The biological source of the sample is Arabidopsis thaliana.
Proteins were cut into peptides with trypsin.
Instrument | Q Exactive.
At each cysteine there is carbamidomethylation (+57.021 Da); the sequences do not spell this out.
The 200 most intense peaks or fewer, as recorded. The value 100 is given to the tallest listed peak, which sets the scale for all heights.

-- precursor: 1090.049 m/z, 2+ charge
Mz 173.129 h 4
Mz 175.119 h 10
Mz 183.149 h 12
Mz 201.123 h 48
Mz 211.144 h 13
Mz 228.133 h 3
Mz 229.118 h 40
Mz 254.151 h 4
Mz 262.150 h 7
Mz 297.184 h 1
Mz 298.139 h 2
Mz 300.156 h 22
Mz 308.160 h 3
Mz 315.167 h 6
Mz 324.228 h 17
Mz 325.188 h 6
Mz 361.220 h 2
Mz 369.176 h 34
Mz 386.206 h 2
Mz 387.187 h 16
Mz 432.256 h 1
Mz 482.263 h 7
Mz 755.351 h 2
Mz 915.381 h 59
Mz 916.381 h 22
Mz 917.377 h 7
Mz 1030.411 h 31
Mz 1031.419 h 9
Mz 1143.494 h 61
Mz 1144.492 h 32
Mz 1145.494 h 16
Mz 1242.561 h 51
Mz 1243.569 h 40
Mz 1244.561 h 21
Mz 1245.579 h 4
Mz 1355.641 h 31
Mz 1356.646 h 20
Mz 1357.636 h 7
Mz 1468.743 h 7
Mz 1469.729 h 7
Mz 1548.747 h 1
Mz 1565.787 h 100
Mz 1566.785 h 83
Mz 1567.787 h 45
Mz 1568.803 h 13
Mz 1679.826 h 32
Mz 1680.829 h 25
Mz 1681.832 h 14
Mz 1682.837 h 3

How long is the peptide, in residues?
19 residues.

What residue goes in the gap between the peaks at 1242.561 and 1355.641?
The two peaks differ by 113.080; this matches leucine or isoleucine (L/I), residue mass 113.084.

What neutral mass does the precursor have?
(m/z − 1.00728) × 2 = 2178.083 Da.

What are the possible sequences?
- DIASLNPLLVLDCCYAVSR [secure]

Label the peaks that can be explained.
1565.787 [y13], 1566.785 [y13 isotope], 1143.494 [y9], 915.381 [y7], 1242.561 [y10], 201.123 [a2], 1567.787 [y13 2nd isotope], 1243.569 [y10 isotope], 229.118 [b2], 369.176 [b4-H2O], 1144.492 [y9 isotope], 1679.826 [y14], 1030.411 [y8], 1355.641 [y11], 1680.829 [y14 isotope], 916.381 [y7 isotope], 300.156 [b3], 1244.561 [y10 2nd isotope], 1356.646 [y11 isotope], 324.228 [internal PLL], 1145.494 [y9 2nd isotope], 387.187 [b4], 1681.832 [y14 2nd isotope], 211.144 [internal PL], 1568.803 [y13 3rd isotope], 183.149 [internal PL-CO], 175.119 [y1], 1031.419 [y8 isotope], 482.263 [b5-H2O], 917.377 [y7 2nd isotope], 1468.743 [y12], 262.150 [y2], 325.188 [internal LNP], 315.167 [internal SLN], 1682.837 [y14 3rd isotope], 228.133 [internal LN], 755.351 [y6], 361.220 [y3], 386.206 [internal ASLN], 432.256 [y4], 1548.747 [y13-NH3]